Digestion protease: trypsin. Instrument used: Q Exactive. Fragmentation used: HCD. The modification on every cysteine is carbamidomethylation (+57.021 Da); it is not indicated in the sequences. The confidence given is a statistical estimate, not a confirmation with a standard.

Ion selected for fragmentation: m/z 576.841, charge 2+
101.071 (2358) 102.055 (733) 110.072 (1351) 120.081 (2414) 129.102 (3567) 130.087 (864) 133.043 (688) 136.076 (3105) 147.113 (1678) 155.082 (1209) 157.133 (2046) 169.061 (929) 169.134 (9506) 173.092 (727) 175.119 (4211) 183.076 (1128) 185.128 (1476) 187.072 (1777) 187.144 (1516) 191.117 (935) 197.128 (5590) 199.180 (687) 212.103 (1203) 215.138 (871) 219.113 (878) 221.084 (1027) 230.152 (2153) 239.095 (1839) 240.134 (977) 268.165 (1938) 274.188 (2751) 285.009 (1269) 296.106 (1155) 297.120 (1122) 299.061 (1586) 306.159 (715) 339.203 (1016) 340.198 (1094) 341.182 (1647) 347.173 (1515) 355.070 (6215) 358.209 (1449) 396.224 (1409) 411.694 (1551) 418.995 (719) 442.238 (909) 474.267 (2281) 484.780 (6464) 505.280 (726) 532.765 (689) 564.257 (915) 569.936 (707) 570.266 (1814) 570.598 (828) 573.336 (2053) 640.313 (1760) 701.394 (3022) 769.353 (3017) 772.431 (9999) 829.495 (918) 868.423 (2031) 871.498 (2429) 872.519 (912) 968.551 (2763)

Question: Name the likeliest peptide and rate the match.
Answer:
* LAPVAQVAEVR: 0.99

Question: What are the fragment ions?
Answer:
m/z 101.071: Q immonium
m/z 102.055: E immonium
m/z 157.133: a2+
m/z 175.119: y1+
m/z 185.128: b2+
m/z 268.165: internal APV
m/z 274.188: y2+
m/z 339.203: internal APVA
m/z 396.224: internal PVAQ
m/z 474.267: y4+
m/z 484.780: y9++
m/z 573.336: y5+
m/z 701.394: y6+
m/z 772.431: y7+
m/z 871.498: y8+
m/z 968.551: y9+

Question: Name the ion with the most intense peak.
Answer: The peak at m/z 772.431 is the ion y7+, which here means the last 7 residues (AQVAEVR), charge 1+.

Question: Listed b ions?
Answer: b2.